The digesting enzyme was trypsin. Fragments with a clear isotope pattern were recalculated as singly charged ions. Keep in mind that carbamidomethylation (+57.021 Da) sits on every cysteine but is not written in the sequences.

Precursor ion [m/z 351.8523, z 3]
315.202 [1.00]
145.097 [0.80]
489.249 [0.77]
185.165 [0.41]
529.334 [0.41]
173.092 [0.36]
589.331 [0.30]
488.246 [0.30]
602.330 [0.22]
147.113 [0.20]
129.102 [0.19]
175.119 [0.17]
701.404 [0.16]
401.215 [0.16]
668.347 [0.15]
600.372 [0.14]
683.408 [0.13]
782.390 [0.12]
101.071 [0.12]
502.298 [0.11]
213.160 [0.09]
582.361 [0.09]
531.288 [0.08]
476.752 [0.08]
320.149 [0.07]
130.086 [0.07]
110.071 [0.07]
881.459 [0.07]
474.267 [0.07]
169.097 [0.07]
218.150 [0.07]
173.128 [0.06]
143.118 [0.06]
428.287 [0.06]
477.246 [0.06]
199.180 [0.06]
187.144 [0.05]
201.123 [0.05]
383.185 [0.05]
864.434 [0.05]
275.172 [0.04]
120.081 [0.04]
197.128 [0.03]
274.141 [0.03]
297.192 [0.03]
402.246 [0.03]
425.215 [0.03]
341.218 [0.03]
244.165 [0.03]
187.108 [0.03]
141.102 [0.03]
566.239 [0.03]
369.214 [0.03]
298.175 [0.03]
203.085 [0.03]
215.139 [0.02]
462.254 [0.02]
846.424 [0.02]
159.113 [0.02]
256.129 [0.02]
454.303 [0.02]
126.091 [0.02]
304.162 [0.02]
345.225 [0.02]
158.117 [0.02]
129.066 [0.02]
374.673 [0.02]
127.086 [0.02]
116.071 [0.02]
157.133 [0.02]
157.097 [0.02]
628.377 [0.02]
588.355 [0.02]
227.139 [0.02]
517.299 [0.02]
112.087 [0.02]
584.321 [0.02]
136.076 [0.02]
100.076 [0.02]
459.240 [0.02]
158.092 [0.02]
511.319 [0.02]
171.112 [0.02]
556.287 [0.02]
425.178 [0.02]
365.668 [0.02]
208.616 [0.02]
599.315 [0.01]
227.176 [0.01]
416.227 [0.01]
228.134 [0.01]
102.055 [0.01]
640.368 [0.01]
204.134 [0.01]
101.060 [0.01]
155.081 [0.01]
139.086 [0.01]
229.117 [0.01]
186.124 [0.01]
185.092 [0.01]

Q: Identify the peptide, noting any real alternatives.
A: TAVNHGEGLR (0.99)

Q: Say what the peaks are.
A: imm. E at 102.055 | imm. H at 110.071 | imm. R-17 at 112.087 | a2 at 145.097 | b2-18 at 155.081 | y1-17 at 158.092 | b2 at 173.092 | y1 at 175.119 | a3 at 244.165 | y3 at 345.225 | b8-18^2 at 374.673 | y7-17^2 at 383.185 | y4 at 474.267 | y9^2 at 476.752 | y5 at 531.288 | y6 at 668.347 | y7 at 782.390 | y8-17 at 864.434 | y8 at 881.459

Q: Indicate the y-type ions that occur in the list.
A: y1, y3, y4, y5, y6, y7, y8 and y9.

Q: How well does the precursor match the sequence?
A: A theoretical m/z of 351.8527 puts the error at -1.2 ppm.

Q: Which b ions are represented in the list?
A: b2.

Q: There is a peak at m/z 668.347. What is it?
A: That peak, m/z 668.347, is y6: the last 6 residues (HGEGLR), charge 1+.